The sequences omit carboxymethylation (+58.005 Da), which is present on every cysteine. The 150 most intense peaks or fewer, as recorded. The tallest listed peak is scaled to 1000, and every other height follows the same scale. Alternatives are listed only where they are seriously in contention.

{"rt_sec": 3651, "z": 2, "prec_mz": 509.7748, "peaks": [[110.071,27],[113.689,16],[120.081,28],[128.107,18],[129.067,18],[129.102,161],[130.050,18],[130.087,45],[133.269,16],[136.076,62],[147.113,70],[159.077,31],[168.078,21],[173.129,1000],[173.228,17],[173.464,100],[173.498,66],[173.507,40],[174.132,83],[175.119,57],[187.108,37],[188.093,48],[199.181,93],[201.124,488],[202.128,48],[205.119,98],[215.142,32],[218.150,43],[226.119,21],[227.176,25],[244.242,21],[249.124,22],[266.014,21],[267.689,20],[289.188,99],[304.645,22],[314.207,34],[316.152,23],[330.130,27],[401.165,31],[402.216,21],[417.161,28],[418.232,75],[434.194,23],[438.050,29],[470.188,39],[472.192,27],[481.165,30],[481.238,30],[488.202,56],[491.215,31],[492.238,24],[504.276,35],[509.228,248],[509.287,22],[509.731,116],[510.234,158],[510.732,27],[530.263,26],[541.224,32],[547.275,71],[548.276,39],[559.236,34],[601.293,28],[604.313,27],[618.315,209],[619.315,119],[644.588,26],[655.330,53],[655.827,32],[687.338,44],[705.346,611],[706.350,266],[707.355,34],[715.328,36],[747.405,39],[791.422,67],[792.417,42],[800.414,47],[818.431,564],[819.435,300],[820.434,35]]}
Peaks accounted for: 147.113 y1, 218.150 y2, 289.188 y3, 418.232 y4, 547.275 y5, 618.315 y6, 705.346 y7, 818.431 y8, 201.124 b2, 314.207 b3, 129.102 y1-H2O, 130.087 y1-NH3, 601.293 y6-NH3, 687.338 y7-H2O, 800.414 y8-H2O, 173.129 a2, 159.077 internal SA, 199.181 internal LL-CO, 227.176 internal LL, 330.130 internal AEE, 417.161 internal SAEE, 202.128 b2 M+1, 548.276 y5 M+1, 619.315 y6 M+1, 706.350 y7 M+1, 707.355 y7 M+2, 819.435 y8 M+1, 820.434 y8 M+2
Sequence: SLLSAEEAAK
Match probability: 99%
Runners-up: none close
PTMs: none | Theoretical neutral mass: 1017.5342 Da | Error: +0.8 ppm | Explained intensity: 67% | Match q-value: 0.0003 | Source protein: Staphylococcal nuclease domain-containing protein 1 (SND1, Q7KZF4) | Protein positions: 642-651 | Neutral mass: 1017.535 Da | Order not fixed by the main ion series: S1-L2

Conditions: The specimen is from Homo sapiens. Experimental condition: material: immortalized podocytes, streptavidin pulldown; treatment: BioID bait Rac1; genotype: wild type. Cleavage enzyme: trypsin. Measured on Orbitrap Fusion.